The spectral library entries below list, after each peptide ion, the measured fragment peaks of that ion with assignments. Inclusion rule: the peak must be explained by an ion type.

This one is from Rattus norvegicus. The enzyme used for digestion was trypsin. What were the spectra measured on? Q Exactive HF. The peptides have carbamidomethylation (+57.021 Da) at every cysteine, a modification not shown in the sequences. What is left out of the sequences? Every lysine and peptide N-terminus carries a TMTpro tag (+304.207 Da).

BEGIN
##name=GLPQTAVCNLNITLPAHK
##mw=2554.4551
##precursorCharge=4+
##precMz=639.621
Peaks
110.071 -> I=51 imm(H)
173.092 -> I=21 internal-TA
200.139 -> I=43 internal-NL-CO
226.118 -> I=98 internal-PQ
228.134 -> I=75 internal-NL
260.106 -> I=27 internal-VC
275.081 -> I=89 internal-CN
294.693 -> I=76 y2²⁺
305.214 -> I=32 whole tag
309.156 -> I=186 internal-PQT-H2O
311.171 -> I=42 internal-NIT-H2O
327.166 -> I=28 internal-PQT
329.182 -> I=21 internal-NIT
362.236 -> I=100 b1
388.165 -> I=55 internal-CNL
447.325 -> I=95 a2
451.320 -> I=243 y1
475.320 -> I=927 b2
502.208 -> I=44 internal-CNLN
572.373 -> I=59 b3
588.379 -> I=163 y2
659.416 -> I=88 y3
672.437 -> I=39 a4
700.431 -> I=256 b4
756.468 -> I=999 y4
783.468 -> I=374 b5-H2O
801.479 -> I=158 b5
854.505 -> I=157 b6-H2O
855.491 -> I=24 b6-NH3
869.552 -> I=155 y5
872.516 -> I=120 b6
970.597 -> I=250 y6
1083.684 -> I=79 y7
1197.729 -> I=115 y8
1310.812 -> I=53 y9
1424.855 -> I=63 y10
1584.885 -> I=104 y11
1683.953 -> I=46 y12
END
How sure: 0.99

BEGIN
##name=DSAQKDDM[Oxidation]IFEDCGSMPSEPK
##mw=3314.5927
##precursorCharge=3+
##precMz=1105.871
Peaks
305.214 -> I=66 whole tag
420.241 -> I=153 b1
451.320 -> I=71 y1
548.373 -> I=999 y2
659.405 -> I=69 y3-H2O
677.415 -> I=86 y3
706.372 -> I=80 b4
764.448 -> I=96 y4
843.490 -> I=61 y5-H2O
861.500 -> I=996 y5
992.541 -> I=131 y6
1079.575 -> I=45 y7
1136.594 -> I=82 y8
1138.672 -> I=67 b5
1253.699 -> I=215 b6
1296.626 -> I=115 y9
1340.732 -> I=43 a7
1368.725 -> I=444 b7
1411.650 -> I=53 y10
1451.763 -> I=118 b8-CH4SO
1515.761 -> I=166 b8
1540.703 -> I=44 y11
1564.847 -> I=142 b9-CH4SO
1600.849 -> I=71 a9
1628.846 -> I=143 b9
1711.914 -> I=93 b10-CH4SO
1775.912 -> I=109 b10
1840.957 -> I=115 b11-CH4SO
1904.955 -> I=98 b11
1955.983 -> I=168 b12-CH4SO
2019.982 -> I=135 b12
2116.015 -> I=51 b13-CH4SO
2173.037 -> I=74 b14-CH4SO
2237.031 -> I=55 b14
2260.068 -> I=188 b15-CH4SO
2296.072 -> I=67 a15
2306.055 -> I=156 b15-H2O
2324.067 -> I=151 b15
2391.108 -> I=106 b16-CH4SO
2437.095 -> I=70 b16-H2O
2455.107 -> I=83 b16
2704.235 -> I=50 b19-CH4SO
3315.595 -> I=220 p
END
How sure: 0.99

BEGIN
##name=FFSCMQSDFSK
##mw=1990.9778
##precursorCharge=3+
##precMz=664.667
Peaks
120.081 -> I=862 imm(F)
235.108 -> I=79 internal-FS
260.106 -> I=98 internal-MQ
305.214 -> I=160 whole tag
313.114 -> I=51 internal-QSD-H2O
331.124 -> I=49 internal-QSD
424.288 -> I=68 a1
451.319 -> I=584 y1
452.283 -> I=463 b1
538.352 -> I=872 y2
571.356 -> I=50 a2
599.351 -> I=421 b2
658.390 -> I=60 a3
668.372 -> I=409 b3-H2O
685.421 -> I=375 y3
686.383 -> I=459 b3
800.451 -> I=210 y4
818.419 -> I=324 a4
828.403 -> I=217 b4-H2O
846.413 -> I=999 b4
869.468 -> I=47 y5-H2O
887.479 -> I=334 y5
949.459 -> I=105 a5
977.454 -> I=280 b5
997.526 -> I=43 y6-H2O
998.512 -> I=57 y6-NH3
1105.512 -> I=70 b6
1307.572 -> I=74 b8
END
How sure: 0.99

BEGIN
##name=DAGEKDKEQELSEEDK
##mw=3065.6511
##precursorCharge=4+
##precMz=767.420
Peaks
305.214 -> I=30 whole tag
420.241 -> I=54 b1
451.320 -> I=61 y1
566.346 -> I=37 y2
695.389 -> I=40 y3
824.431 -> I=35 y4
911.463 -> I=81 y5
1024.548 -> I=40 y6
1153.589 -> I=19 y7
1224.672 -> I=65 b6
1281.649 -> I=15 y8
1786.018 -> I=30 b8
1842.993 -> I=46 y10
1914.075 -> I=28 b9
2015.120 -> I=23 a10
2043.116 -> I=93 b10
2156.201 -> I=75 b11
2243.232 -> I=44 b12
2372.276 -> I=38 b13
2501.318 -> I=37 b14
2616.343 -> I=52 b15
2647.420 -> I=39 y15
3066.652 -> I=999 p
END
How sure: 0.99

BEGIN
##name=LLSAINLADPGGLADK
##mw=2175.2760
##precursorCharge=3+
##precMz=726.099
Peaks
155.082 -> I=115 internal-PG
200.139 -> I=84 internal-IN-CO
212.103 -> I=247 internal-PGG
228.134 -> I=156 internal-IN
270.108 -> I=28 internal-DPG
299.171 -> I=43 internal-AIN
300.155 -> I=39 internal-LAD
305.215 -> I=70 whole tag
325.187 -> I=105 internal-PGGL
327.130 -> I=67 internal-DPGG
390.304 -> I=40 a1
396.224 -> I=50 internal-PGGLA
414.198 -> I=38 internal-NLAD
418.299 -> I=173 b1
451.320 -> I=459 y1
511.251 -> I=83 internal-PGGLAD
531.383 -> I=189 b2
566.347 -> I=439 y2
600.404 -> I=113 b3-H2O
618.415 -> I=253 b3
637.384 -> I=650 y3
661.457 -> I=65 a4
671.442 -> I=269 b4-H2O
689.452 -> I=991 b4
750.469 -> I=134 y4
774.540 -> I=42 a5
802.536 -> I=592 b5
807.491 -> I=182 y5
864.511 -> I=227 y6
888.583 -> I=38 a6
916.579 -> I=696 b6
943.554 -> I=33 y7-H2O
961.564 -> I=999 y7
1029.663 -> I=275 b7
1076.589 -> I=110 y8
1100.700 -> I=117 b8
1147.628 -> I=41 y9
1198.701 -> I=56 b9-NH3
1215.727 -> I=376 b9
1351.790 -> I=55 b11-H2O
END
How sure: 0.99